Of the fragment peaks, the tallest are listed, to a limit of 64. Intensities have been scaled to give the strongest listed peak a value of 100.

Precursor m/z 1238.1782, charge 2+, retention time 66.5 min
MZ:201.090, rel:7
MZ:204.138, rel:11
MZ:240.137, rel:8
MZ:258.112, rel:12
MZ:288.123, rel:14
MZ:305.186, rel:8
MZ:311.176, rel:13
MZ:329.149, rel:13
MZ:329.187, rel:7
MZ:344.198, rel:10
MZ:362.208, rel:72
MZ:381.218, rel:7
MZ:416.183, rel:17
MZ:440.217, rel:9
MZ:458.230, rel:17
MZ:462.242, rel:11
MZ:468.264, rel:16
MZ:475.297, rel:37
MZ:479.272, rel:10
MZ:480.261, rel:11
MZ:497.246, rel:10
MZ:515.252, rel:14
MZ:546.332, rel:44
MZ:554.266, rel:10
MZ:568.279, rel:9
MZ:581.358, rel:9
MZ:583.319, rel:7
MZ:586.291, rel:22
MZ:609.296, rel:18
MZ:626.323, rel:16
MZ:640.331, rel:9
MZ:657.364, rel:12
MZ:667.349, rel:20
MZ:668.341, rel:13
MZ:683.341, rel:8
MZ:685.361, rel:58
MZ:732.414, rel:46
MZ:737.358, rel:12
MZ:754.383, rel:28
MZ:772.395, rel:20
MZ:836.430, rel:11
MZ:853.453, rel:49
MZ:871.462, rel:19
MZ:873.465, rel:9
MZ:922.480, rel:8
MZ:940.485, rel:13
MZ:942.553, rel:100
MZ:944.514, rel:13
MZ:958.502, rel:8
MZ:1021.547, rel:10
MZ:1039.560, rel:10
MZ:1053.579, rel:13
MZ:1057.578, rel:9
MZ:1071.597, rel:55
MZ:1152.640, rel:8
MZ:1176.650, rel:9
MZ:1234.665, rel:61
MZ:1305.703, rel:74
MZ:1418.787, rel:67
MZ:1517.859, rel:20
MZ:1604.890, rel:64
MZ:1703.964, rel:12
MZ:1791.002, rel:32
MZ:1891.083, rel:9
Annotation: [(201.090, "internal AE"), (204.138, "y2"), (240.137, "b3-H2O"), (258.112, "internal EQ"), (288.123, "internal SAE"), (305.186, "y3"), (311.176, "b4-H2O"), (329.149, "internal AEQ"), (329.187, "b4"), (344.198, "y4-H2O"), (362.208, "y4"), (416.183, "internal SAEQ"), (440.217, "b5-H2O"), (458.230, "b5"), (468.264, "internal PIWA"), (475.297, "y5"), (546.332, "y6"), (568.279, "b6-H2O"), (586.291, "b6"), (657.364, "a7"), (667.349, "b7-H2O"), (668.341, "b7-NH3"), (685.361, "b7"), (732.414, "y7"), (754.383, "b8-H2O"), (772.395, "b8"), (853.453, "b9-H2O"), (871.462, "b9"), (940.485, "b10-H2O"), (942.553, "y9"), (958.502, "b10"), (1039.560, "b11-H2O"), (1053.579, "y10-H2O"), (1071.597, "y10"), (1152.640, "b12-H2O"), (1234.665, "y11"), (1305.703, "y12"), (1418.787, "y13"), (1517.859, "y14"), (1604.890, "y15"), (1703.964, "y16"), (1791.002, "y17")]
Shortlist:
1. GLSAEQVSVSVLAYEPIWAIGTGK [99%]
Formula: C113H179N27O35; Monoisotopic mass: 2474.3057 Da; Mass error: +14.6 ppm; Explained intensity: 83%; Cleavages seen: 18 of 23; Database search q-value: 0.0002; Species: Carnobacterium divergens; Neutral mass: 2474.342 Da; Stretches of unproven order: G1-A4, P16-I17, G23-K24

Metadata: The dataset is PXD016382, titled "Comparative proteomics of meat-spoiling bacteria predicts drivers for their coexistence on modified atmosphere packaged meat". Conditions of this sample: material: bacterial cells; medium: meat simulation medium; time: exponential growth phase. Peptides were generated by digestion with trypsin. These are HCD spectra acquired on Q Exactive HF-X.